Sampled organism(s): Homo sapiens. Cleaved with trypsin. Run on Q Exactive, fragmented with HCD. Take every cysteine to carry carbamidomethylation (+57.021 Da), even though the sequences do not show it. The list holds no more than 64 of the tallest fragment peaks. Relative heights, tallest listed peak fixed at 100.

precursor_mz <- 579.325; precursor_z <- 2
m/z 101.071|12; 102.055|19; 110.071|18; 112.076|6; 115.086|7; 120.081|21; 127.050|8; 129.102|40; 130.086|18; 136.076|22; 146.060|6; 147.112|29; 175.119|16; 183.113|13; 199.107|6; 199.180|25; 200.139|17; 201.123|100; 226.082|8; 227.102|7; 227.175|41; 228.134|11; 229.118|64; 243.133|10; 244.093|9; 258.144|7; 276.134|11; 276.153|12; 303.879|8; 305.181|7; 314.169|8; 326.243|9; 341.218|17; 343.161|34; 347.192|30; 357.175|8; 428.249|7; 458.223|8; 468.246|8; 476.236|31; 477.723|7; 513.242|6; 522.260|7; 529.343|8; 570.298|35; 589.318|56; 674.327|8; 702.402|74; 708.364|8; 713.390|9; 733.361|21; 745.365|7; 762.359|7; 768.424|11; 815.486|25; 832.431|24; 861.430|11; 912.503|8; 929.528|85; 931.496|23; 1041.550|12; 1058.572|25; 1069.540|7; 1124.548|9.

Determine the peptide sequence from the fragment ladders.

Since the precursor at m/z 579.325 has charge 2+, its neutral mass is 1156.635 Da.

Stepping through the y ions from the C-terminus, beginning from water plus a proton (19.018):
y1 147.112: +128.094 = K
y2 276.153: +129.041 = E
y3 347.192: +71.039 = A
y4 476.236: +129.044 = E
y5 589.318: +113.082 = L/I
y6 702.402: +113.084 = L/I
y7 815.486: +113.084 = L/I
y8 929.528: +114.042 = N
y9 1058.572: +129.044 = E
Going from the last y ion to the whole peptide (MH+): 99.07 = V

Series: b; read from: N-terminus; start: a proton (1.007):
b2 229.118: +228.111 = perhaps D + L/I, or E + V, or M + P (order unknown)
b3 343.161: +114.043 = N

The peptide matched here is VENLLLEAEK; its mass is calculated as 1156.634 Da. Caveat: nothing in these steps tells L from I.

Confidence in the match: 99%
Marked peaks: 147.11 y1, 276.15 y2, 347.19 y3, 476.24 y4, 589.32 y5, 702.40 y6, 815.49 y7, 929.53 y8, 1058.57 y9, 229.12 b2, 343.16 b3, 129.10 y1-H2O, 130.09 y1-NH3, 258.14 y2-H2O, 458.22 y4-H2O, 912.50 y8-NH3, 1041.55 y9-NH3, 201.12 a2, 199.18 LL-CO internal, 200.14 NL-CO internal, 226.08 EN-H2O internal, 227.18 LL internal, 228.13 NL internal, 243.13 LE internal, 244.09 EN internal, 314.17 LEA internal, 341.22 NLL internal, 357.18 ENL internal, 102.06 imm(E)